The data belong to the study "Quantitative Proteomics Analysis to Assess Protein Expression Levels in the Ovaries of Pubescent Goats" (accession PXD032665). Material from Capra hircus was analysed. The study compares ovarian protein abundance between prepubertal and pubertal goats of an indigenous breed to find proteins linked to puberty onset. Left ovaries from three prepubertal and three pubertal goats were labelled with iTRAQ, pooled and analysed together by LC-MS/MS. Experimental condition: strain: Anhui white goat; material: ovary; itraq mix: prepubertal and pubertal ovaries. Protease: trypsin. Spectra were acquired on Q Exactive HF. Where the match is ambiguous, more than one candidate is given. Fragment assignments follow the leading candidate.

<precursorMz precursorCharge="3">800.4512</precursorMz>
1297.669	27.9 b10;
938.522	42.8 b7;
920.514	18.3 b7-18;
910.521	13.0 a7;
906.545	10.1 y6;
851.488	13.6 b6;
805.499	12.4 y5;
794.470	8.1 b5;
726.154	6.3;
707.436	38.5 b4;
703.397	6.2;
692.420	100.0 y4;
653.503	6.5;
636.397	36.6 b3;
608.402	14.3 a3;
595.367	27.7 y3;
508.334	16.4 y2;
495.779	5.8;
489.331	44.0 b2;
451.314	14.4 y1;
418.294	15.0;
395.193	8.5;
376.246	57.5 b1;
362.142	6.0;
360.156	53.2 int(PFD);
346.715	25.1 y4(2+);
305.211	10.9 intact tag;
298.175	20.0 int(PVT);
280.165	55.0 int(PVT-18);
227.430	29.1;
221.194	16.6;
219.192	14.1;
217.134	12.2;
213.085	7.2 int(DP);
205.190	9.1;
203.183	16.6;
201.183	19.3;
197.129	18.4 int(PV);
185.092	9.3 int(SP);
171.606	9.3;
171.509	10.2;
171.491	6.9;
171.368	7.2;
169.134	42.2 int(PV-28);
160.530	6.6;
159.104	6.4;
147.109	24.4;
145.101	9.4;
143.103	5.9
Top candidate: (itraq8)-AIFASGSPFDPVTLPSGK(itraq8)
Conf.: 99%
Other contenders: none close
Modifications: an iTRAQ 8-plex tag on the N-terminus and an iTRAQ 8-plex tag on K18 | Molecular formula: C97[13C]14H175N25[15N]2O31 | Calculated mass: 2398.3358 Da | Explained intensity: 74% | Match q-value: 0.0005 | Source protein: Malic enzyme (ME1, A0A452FQE3) | Organism: Capra hircus | Measured neutral mass: 2398.332 Da | Order not fixed by the main ion series: P8-D10, P11-V12